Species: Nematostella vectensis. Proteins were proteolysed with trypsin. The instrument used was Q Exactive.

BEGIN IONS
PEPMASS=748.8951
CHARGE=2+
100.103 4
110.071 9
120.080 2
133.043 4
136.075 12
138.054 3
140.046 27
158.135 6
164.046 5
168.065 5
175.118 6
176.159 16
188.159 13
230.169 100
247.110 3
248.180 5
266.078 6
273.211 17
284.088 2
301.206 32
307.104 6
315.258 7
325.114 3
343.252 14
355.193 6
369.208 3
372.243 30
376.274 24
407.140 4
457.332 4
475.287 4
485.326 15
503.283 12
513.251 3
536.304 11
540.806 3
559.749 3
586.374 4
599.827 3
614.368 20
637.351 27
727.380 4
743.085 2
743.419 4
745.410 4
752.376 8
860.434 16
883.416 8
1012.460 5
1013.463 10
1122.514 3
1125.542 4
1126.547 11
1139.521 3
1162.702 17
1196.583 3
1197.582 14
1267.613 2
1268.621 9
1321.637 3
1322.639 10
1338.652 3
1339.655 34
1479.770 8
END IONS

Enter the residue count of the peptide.
9 residues long.

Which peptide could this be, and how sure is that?
[TMT6plex]-AALEMDTC[Carbamidomethyl]K[TMT6plex], confident

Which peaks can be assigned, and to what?
376.274  y1
536.304  y2
637.351  y3
752.376  y4
883.416  y5
1012.460  y6
1125.542  y7
1196.583  y8
301.206  b1
372.243  b2
485.326  b3
614.368  b4
745.410  b5
860.434  b6
273.211  a1
457.332  a3
586.374  a4
133.043  imm(C(cam))
230.169  tag ion

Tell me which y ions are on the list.
y1, y2, y3, y4, y5, y6, y7 and y8.